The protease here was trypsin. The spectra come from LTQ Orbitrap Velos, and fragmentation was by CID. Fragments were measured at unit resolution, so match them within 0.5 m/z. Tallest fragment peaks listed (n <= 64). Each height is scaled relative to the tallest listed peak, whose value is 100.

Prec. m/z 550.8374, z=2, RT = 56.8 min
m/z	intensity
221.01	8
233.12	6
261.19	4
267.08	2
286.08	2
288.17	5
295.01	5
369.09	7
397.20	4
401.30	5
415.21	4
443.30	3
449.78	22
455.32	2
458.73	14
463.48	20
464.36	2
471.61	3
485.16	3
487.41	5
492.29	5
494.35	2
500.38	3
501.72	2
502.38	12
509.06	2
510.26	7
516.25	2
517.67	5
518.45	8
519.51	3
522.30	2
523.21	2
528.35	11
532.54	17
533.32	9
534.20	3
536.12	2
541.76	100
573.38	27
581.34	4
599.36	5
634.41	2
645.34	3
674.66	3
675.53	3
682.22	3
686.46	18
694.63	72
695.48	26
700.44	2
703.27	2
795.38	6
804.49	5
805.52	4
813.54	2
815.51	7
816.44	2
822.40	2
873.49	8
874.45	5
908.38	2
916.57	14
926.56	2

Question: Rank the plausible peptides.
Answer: {"SSLLTPTIIR": "99%"}

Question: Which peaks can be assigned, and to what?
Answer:
| m/z | ion |
|---|---|
| 541.76 | precursor-H2O++ |
| 502.38 | y4+ |
| 926.56 | b9+ |

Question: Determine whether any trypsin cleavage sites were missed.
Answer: It has none.